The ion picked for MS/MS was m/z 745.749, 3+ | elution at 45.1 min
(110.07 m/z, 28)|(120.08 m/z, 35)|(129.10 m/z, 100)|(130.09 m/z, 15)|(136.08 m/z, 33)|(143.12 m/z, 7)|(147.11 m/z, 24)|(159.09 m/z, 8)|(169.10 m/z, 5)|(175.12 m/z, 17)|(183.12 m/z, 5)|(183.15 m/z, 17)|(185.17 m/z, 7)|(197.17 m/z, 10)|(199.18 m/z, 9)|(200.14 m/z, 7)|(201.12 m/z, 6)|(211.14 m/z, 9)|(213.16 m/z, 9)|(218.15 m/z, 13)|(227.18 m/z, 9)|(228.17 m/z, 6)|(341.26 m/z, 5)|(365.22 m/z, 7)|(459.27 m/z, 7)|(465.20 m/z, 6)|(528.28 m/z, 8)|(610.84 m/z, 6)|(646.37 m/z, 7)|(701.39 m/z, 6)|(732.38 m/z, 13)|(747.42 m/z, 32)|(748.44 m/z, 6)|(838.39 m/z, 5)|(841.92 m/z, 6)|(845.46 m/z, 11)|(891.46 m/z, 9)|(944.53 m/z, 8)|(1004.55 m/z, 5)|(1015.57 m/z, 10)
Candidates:
1. KVLIVNTNSGGHAVIGFYFAK [very high, 99%]
Modifications: none
Molecular formula: C105H163N27O27
Theoretical neutral mass: 2234.2212 Da
Bonds covered: 12 of 20
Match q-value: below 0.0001
Measured neutral mass: 2234.225 Da
Stretches of unproven order: K1-V2, N6-H12, G16-F17
Labelled peaks: y1-H2O 129.10; immonium F 120.08; immonium Y 136.08; immonium H 110.07; y1 147.11; y1-NH3 130.09; y2 218.15; y6 732.38; y7 845.46; y9 1015.57; b2-NH3 211.14; y17++ 891.46; int(LI-CO) 199.18; int(LI) 227.18; int(VL) 213.16; y4 528.28; y8 944.53; y3 365.22; int(VL-CO) 185.17; b13++ 646.37; y2-H2O 200.14; b12++ 610.84; y2-NH3 201.12; b2 228.17; y16++ 841.92; y3++ 183.12; b3 341.26; y19++ 1004.55

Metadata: Digest: trypsin. Fragmentation mode: HCD.